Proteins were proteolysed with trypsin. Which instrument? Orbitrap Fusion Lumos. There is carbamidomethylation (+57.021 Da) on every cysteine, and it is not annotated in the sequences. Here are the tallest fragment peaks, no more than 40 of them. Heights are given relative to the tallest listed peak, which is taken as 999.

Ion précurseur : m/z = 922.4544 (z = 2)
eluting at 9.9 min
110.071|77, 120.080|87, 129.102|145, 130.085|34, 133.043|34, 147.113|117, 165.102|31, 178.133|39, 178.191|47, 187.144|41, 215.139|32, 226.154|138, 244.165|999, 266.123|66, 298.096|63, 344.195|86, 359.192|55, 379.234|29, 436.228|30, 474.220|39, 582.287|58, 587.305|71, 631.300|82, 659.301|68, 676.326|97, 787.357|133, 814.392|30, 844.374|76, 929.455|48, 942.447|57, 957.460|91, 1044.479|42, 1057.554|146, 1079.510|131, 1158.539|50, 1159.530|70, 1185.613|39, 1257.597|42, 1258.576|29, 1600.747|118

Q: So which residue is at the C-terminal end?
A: Residue: lysine (K).

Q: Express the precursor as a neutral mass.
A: By the relation M = (m/z − 1.00728) × 2, M is 1842.894 Da.

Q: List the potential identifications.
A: LTFCHQGLSNVLDDPK (99%)

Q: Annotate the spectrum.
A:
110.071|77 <imm H>, 120.080|87 <imm F>, 129.102|145 <y1-H2O>, 130.085|34 <y1-NH3>, 133.043|34 <imm C(cam)>, 147.113|117 <y1>, 165.102|31 <?>, 178.133|39 <?>, 178.191|47 <?>, 187.144|41 <a2>, 215.139|32 <b2>, 226.154|138 <y2-H2O>, 244.165|999 <y2>, 266.123|66 <int(HQ)>, 298.096|63 <int(CH)>, 344.195|86 <b3-H2O>, 359.192|55 <y3>, 379.234|29 <?>, 436.228|30 <int(HQGL)>, 474.220|39 <y4>, 582.287|58 <?>, 587.305|71 <y5>, 631.300|82 <a5>, 659.301|68 <b5>, 676.326|97 <?>, 787.357|133 <b6>, 814.392|30 <?>, 844.374|76 <b7>, 929.455|48 <?>, 942.447|57 <?>, 957.460|91 <b8>, 1044.479|42 <b9>, 1057.554|146 <y10>, 1079.510|131 <?>, 1158.539|50 <b10>, 1159.530|70 <?>, 1185.613|39 <y11>, 1257.597|42 <b11>, 1258.576|29 <?>, 1600.747|118 <b14>

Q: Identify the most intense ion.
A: The identity of the m/z 244.165 peak is y2: the last 2 residues (PK), charge 1+.

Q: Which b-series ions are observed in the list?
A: b2, b5, b6, b7, b8, b9, b10, b11 and b14.